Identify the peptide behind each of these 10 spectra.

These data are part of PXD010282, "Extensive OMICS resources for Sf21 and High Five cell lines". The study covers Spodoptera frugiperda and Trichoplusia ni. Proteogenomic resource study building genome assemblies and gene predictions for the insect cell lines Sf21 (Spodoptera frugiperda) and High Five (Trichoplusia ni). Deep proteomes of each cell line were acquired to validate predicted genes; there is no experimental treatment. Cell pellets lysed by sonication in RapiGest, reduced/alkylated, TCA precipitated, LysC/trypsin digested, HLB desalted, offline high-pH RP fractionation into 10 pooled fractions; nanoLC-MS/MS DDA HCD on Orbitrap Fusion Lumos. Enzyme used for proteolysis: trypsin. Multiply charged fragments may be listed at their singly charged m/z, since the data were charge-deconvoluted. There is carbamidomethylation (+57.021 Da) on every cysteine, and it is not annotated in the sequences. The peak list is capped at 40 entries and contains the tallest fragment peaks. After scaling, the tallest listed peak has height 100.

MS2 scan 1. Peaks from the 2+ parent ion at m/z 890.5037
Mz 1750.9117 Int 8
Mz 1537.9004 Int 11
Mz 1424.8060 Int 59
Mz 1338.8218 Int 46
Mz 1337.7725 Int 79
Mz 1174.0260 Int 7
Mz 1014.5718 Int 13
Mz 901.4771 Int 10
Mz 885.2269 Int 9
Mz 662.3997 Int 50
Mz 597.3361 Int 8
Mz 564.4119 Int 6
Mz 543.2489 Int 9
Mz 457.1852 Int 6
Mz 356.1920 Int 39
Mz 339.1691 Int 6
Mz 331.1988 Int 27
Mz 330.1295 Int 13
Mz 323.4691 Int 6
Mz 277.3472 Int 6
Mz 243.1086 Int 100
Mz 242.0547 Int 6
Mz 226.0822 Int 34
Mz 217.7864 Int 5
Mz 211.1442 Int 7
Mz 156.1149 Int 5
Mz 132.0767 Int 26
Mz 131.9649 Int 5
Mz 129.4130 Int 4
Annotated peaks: 331.1988 -> y3, 901.4771 -> y8, 1014.5718 -> y9, 1337.7725 -> y12, 1424.8060 -> y13, 1537.9004 -> y14, 243.1086 -> b2, 356.1920 -> b3, 226.0822 -> b2-NH3, 339.1691 -> b3-NH3, 211.1442 -> int PI
Candidate peptides: {"NQLSPILIQQNLSPSK": 0.90}
Modifications: none; Backbone bonds with an ion: 6 of 15

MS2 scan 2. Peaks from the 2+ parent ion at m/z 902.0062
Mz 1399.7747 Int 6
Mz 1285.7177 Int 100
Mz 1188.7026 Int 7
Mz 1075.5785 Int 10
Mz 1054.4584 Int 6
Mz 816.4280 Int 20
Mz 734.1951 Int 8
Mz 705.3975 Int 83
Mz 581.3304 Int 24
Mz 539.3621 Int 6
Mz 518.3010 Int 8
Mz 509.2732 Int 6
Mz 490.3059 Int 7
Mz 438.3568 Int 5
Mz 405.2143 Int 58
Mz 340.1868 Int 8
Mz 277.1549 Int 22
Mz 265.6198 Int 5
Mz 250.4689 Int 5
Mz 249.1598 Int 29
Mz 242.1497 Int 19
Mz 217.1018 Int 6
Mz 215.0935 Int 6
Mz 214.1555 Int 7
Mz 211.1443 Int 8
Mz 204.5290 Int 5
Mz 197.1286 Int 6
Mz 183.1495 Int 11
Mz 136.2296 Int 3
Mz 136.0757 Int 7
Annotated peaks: 509.2732 -> y4, 705.3975 -> y6, 1075.5785 -> y9, 1285.7177 -> y11, 277.1549 -> b2, 405.2143 -> b3, 518.3010 -> b4, 816.4280 -> y7-NH3, 249.1598 -> a2, 490.3059 -> a4, 183.1495 -> int LP-CO, 197.1286 -> int PV, 211.1443 -> int LP, 214.1555 -> int LQ-CO, 242.1497 -> int LQ, 340.1868 -> int PIE, 581.3304 -> int PIEIQ, 136.0757 -> immonium Y
Candidate peptides: {"YLQLPIEIQPVNTFK": 0.90}
Modifications: none; Backbone bonds with an ion: 6 of 14

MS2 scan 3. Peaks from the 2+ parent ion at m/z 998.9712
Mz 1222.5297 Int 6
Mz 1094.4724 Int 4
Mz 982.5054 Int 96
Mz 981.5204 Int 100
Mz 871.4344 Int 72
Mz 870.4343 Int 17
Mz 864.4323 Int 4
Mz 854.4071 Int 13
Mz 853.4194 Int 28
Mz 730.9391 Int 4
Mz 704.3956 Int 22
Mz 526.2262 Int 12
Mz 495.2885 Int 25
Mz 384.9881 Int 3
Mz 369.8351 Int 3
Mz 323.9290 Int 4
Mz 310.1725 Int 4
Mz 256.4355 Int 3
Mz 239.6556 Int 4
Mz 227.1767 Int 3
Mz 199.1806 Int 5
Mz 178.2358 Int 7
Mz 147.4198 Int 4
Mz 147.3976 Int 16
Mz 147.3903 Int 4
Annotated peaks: 310.1725 -> y2, 704.3956 -> y6, 864.4323 -> y7, 1094.4724 -> y9, 1222.5297 -> y10, 227.1767 -> b2, 199.1806 -> a2
Candidate peptides: {"LLTCSTVQDDCPPTVYK": 0.90}
Modifications: only the fixed ones; Backbone bonds with an ion: 6 of 16

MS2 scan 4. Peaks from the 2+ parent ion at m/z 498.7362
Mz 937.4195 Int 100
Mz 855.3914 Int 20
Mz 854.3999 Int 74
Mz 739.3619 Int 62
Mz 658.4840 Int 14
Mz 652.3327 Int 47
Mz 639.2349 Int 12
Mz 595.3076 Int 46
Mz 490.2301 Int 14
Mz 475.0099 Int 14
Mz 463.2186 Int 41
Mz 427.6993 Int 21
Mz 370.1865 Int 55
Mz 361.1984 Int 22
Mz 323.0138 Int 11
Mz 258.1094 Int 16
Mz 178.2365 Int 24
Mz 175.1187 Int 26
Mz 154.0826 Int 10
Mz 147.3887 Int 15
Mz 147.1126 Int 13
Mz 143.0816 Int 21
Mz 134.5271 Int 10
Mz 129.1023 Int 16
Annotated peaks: 175.1187 -> y1, 361.1984 -> y2, 595.3076 -> y4, 652.3327 -> y5, 739.3619 -> y6, 370.1865 -> y6 2+, 854.3999 -> y7, 427.6993 -> y7 2+, 463.2186 -> y8 2+, 143.0816 -> b2, 258.1094 -> b3, 490.2301 -> precursor-NH3 2+
Candidate peptides: {"AADSGPHWR": 0.99}
Modifications: none; Backbone bonds with an ion: 7 of 8

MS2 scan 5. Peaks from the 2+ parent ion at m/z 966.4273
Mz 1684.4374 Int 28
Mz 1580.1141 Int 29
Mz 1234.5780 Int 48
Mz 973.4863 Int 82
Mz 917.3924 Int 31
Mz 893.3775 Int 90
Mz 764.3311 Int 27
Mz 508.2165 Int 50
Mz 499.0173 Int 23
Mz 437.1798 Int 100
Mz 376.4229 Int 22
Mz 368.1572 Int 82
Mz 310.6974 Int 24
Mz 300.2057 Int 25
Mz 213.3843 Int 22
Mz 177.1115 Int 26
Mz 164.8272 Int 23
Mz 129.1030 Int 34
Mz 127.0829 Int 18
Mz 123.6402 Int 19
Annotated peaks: 764.3311 -> y6, 893.3775 -> y7, 1234.5780 -> y10, 368.1572 -> b3, 129.1030 -> y1-H2O
Candidate peptides: {"(pyro)-QQQCAVDLLEQMEDNK": 0.90}
Modifications: cyclisation to pyroglutamate on the N-terminus; Backbone bonds with an ion: 4 of 15

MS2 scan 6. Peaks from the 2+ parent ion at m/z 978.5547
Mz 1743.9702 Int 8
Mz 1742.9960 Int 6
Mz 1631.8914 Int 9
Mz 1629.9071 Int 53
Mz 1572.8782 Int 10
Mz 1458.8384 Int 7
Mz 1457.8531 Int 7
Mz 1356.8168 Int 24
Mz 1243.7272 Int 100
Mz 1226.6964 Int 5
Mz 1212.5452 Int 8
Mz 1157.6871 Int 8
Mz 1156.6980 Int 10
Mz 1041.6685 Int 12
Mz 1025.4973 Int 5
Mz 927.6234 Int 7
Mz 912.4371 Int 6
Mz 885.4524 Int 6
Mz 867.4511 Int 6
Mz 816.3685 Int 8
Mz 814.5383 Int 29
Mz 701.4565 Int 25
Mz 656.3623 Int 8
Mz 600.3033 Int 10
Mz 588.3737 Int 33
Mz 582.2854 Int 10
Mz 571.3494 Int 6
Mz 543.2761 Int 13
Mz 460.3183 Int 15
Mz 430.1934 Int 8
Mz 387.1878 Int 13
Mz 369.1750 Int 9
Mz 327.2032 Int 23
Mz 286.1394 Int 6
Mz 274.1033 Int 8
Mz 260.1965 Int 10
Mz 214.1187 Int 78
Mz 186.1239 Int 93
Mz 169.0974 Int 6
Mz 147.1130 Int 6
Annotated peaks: 147.1130 -> y1, 260.1965 -> y2, 460.3183 -> y4, 588.3737 -> y5, 701.4565 -> y6, 814.5383 -> y7, 927.6234 -> y8, 1041.6685 -> y9, 1156.6980 -> y10, 1243.7272 -> y11, 1356.8168 -> y12, 1457.8531 -> y13, 1572.8782 -> y14, 1629.9071 -> y15, 1742.9960 -> y16, 214.1187 -> b2, 327.2032 -> b3, 600.3033 -> b6, 571.3494 -> y5-NH3, 1226.6964 -> y11-NH3, 582.2854 -> b6-H2O, 186.1239 -> a2, 274.1033 -> int GDT, 286.1394 -> int IGD, 387.1878 -> int IGDT, 430.1934 -> int ISDN
Candidate peptides: {"NVIGDTISDNILIQTVIK": 0.99}
Modifications: none; Backbone bonds with an ion: 15 of 17

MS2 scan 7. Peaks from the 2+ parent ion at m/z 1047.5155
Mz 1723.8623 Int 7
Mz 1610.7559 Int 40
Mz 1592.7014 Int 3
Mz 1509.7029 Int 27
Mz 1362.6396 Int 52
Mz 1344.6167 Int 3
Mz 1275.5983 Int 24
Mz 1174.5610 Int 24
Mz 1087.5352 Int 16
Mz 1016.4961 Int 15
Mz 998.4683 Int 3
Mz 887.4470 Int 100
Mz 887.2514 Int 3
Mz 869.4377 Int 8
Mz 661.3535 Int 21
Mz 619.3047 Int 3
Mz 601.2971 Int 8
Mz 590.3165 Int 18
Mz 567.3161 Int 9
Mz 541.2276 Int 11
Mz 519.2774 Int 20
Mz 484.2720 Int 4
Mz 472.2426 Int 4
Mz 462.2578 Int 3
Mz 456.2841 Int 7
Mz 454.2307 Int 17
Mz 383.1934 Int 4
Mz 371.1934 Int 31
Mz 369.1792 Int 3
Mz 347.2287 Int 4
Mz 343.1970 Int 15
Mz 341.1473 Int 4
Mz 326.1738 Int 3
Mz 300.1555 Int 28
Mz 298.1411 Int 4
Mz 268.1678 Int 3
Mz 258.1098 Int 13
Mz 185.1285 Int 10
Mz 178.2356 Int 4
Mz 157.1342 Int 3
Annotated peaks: 347.2287 -> y3, 462.2578 -> y4, 519.2774 -> y5, 590.3165 -> y6, 661.3535 -> y7, 887.4470 -> y9, 1016.4961 -> y10, 1087.5352 -> y11, 1174.5610 -> y12, 1275.5983 -> y13, 1362.6396 -> y14, 1509.7029 -> y15, 1610.7559 -> y16, 185.1285 -> b2, 300.1555 -> b3, 371.1934 -> b4, 484.2720 -> b5, 869.4377 -> y9-H2O, 998.4683 -> y10-H2O, 1344.6167 -> y14-H2O, 567.3161 -> b6-H2O, 157.1342 -> a2, 343.1970 -> a4, 456.2841 -> a5, 258.1098 -> int ADA, 298.1411 -> int AEP, 369.1792 -> int PEAA, 541.2276 -> int PEAAGD
Candidate peptides: {"IADALTFSTSAEPEAAGDSLK": 0.99}
Modifications: none; Backbone bonds with an ion: 16 of 20

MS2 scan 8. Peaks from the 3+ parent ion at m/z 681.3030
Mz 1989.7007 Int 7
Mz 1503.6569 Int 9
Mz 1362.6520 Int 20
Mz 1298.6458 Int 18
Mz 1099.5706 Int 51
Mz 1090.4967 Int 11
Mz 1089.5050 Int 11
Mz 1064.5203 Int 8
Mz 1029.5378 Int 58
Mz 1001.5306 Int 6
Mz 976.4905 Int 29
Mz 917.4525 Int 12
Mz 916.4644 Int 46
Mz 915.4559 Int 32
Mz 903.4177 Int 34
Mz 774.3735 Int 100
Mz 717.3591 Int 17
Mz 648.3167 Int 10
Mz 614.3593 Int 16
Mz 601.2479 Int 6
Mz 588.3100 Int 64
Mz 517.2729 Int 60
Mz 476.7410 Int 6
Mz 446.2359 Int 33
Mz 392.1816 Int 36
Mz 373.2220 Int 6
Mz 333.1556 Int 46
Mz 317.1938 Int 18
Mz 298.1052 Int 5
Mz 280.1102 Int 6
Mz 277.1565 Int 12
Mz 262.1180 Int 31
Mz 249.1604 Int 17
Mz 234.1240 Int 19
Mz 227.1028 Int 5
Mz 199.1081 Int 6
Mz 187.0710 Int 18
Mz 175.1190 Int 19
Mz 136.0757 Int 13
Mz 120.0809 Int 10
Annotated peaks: 175.1190 -> y1, 317.1938 -> y3, 446.2359 -> y4, 517.2729 -> y5, 588.3100 -> y6, 717.3591 -> y7, 774.3735 -> y8, 903.4177 -> y9, 1503.6569 -> y15, 277.1565 -> b2, 392.1816 -> b3, 249.1604 -> a2, 187.0710 -> int GE, 199.1081 -> int PE-CO, 227.1028 -> int PE, 601.2479 -> int PESTGE, 120.0809 -> immonium F, 136.0757 -> immonium Y
Candidate peptides: {"IYDFPESTGEEGEAAEAAR": 0.99}
Modifications: none; Backbone bonds with an ion: 11 of 18

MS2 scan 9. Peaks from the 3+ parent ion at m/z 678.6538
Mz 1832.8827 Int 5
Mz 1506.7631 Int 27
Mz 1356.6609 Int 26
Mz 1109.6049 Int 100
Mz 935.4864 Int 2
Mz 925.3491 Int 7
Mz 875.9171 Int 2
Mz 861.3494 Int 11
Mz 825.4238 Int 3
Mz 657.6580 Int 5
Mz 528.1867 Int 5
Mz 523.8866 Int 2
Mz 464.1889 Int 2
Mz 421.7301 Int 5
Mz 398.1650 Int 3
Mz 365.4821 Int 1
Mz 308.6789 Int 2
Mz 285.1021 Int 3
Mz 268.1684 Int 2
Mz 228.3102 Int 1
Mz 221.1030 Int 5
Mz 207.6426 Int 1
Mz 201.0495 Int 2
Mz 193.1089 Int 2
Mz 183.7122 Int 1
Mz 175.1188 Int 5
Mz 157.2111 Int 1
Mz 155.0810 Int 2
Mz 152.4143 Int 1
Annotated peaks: 175.1188 -> y1, 308.6789 -> y5 2+, 421.7301 -> y7 2+, 1109.6049 -> y10, 1506.7631 -> y14, 285.1021 -> b2, 528.1867 -> b4, 925.3491 -> b8, 825.4238 -> y7-NH3, 1832.8827 -> y17-CH4SO, 221.1030 -> b2-CH4SO, 464.1889 -> b4-CH4SO, 861.3494 -> b8-CH4SO, 155.0810 -> int PG, 398.1650 -> int DPNA
Candidate peptides: {"HM(ox)QDPNADPGLPEGLRDR": 0.90}
Modifications: oxidation on M2; Backbone bonds with an ion: 6 of 17

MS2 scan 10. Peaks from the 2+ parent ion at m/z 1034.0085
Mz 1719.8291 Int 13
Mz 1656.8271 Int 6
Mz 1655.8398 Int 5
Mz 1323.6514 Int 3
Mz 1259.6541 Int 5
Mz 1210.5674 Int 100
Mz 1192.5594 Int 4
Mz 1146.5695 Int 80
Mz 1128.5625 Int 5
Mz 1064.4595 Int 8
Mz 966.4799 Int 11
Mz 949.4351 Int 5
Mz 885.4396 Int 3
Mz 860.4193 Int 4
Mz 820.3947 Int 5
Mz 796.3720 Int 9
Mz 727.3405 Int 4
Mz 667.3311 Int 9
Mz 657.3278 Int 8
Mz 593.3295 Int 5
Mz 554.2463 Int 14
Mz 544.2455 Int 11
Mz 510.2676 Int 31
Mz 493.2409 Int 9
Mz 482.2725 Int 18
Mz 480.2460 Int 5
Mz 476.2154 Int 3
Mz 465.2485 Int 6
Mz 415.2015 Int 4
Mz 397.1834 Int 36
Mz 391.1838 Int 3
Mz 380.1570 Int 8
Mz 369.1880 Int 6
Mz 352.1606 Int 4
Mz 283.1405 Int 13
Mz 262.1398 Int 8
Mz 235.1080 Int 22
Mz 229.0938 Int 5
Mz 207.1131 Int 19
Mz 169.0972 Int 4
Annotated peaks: 262.1398 -> y2, 391.1838 -> y3, 554.2463 -> y4, 667.3311 -> y5, 796.3720 -> y6, 966.4799 -> y8, 1210.5674 -> y10, 1323.6514 -> y11, 1719.8291 -> y15, 860.4193 -> y15 2+, 235.1080 -> b2, 1146.5695 -> y10-CH4SO, 1192.5594 -> y10-H2O, 1259.6541 -> y11-CH4SO, 1655.8398 -> y15-CH4SO, 727.3405 -> b7-NH3, 207.1131 -> a2, 169.0972 -> int PA, 229.0938 -> int NN, 283.1405 -> int PAN, 397.1834 -> int PANN, 415.2015 -> int IPM(ox)G, 510.2676 -> int PANNI, 544.2455 -> int PM(ox)GLE, 657.3278 -> int PM(ox)GLEI
Candidate peptides: {"SFIPANNIPM(ox)GLEIYEDK": 0.99}
Modifications: oxidation on M10; Backbone bonds with an ion: 10 of 17